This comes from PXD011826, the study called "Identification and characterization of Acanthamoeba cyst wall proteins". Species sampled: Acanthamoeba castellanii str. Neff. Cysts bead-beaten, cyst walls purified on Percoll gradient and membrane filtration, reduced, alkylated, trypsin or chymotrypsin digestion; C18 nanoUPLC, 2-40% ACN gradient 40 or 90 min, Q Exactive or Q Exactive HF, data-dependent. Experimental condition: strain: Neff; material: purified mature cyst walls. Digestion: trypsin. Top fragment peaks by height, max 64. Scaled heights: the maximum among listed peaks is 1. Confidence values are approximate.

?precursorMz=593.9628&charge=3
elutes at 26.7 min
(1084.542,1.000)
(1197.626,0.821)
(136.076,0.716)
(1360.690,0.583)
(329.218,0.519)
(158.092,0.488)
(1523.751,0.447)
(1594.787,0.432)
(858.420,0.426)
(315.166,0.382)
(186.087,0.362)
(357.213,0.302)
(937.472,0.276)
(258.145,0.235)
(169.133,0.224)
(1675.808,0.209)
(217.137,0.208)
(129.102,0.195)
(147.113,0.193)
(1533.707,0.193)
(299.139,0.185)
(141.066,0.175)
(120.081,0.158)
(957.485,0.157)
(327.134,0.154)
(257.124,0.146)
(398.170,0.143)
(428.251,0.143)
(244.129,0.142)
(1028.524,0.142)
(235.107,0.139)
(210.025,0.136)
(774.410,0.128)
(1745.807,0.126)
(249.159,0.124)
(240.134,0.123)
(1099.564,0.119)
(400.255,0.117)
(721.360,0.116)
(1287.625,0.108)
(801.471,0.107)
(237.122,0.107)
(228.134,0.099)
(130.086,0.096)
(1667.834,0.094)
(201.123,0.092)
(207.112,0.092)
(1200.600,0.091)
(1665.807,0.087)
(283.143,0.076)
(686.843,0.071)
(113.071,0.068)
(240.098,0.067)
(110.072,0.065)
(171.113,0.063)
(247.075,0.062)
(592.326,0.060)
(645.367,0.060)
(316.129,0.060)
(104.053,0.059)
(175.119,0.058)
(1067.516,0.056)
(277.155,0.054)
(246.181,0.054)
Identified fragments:
- immonium F, 120.081
- y1-H2O, 129.102
- y1-NH3, 130.086
- immonium Y, 136.076
- y1, 147.113
- a2, 158.092
- b2, 186.087
- internal-AY-CO, 207.112
- internal-QV, 228.134
- internal-AY, 235.107
- b3-NH3, 240.098
- y2, 246.181
- internal-YI-CO, 249.159
- b3, 257.124
- internal-YI, 277.155
- internal-YY-CO, 299.139
- internal-YY, 327.134
- y3-NH3, 357.213
- internal-AYY, 398.170
- y5, 645.367
- y6, 774.410
- y7, 937.472
- y8-NH3, 1067.516
- y8, 1084.542
- y9, 1197.626
- y10, 1360.690
- y11, 1523.751
- y12, 1594.787
Ranked matches:
  NAAYYIFYERDQVK: high, 99%
PTMs: none; Molecular formula: C83H118N20O24; Explained intensity: 59%; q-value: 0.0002; Protein match: Uncharacterized protein (ACA1_355970, L8H9Y4); Location: 89-102; Protein's organism: Acanthamoeba castellanii